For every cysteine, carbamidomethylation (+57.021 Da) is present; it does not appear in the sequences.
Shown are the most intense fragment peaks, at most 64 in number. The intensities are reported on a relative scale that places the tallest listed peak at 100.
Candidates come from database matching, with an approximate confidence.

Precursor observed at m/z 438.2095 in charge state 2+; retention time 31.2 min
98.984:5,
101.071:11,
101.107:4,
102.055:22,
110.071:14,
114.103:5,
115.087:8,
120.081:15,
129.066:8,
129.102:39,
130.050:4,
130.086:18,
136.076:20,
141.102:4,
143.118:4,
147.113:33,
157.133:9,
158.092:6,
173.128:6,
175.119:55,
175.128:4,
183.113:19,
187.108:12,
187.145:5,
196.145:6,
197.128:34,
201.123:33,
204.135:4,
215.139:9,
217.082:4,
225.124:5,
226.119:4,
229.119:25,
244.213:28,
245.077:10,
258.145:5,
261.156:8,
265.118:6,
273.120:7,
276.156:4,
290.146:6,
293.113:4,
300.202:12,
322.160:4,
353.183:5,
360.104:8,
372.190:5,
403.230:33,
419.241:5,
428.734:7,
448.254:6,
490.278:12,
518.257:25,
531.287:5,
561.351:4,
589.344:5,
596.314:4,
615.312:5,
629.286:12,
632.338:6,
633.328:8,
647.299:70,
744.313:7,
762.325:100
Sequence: LDEDIDR - very high
PTMs: none; Calculated mass: 874.4032 Da; Matched intensity: 48%; Cleavages seen: 6 of 6; Residues the ladder does not order: none
Explained peaks:
762.325,y6
647.299,y5
175.119,y1
201.123,a2
403.230,y3
518.257,y4
229.119,b2
102.055,imm(E)
629.286,y5-H2O
245.077,int(DE)
360.104,int(DED)
744.313,y6-H2O
273.120,y2-NH3
158.092,y1-NH3
290.146,y2
217.082,int(DE-CO)

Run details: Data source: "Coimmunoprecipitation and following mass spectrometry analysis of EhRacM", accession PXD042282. Species sampled: Entamoeba histolytica HM-1:IMSS. Sample details: strain: HM-1:IMSS; material: trophozoites; genotype: HA-EhRacM overexpression; treatment: DSP crosslinking; medium: BIS medium; extract: anti-HA co-immunoprecipitation eluate. Enzyme: trypsin. Measured on Orbitrap Fusion Lumos.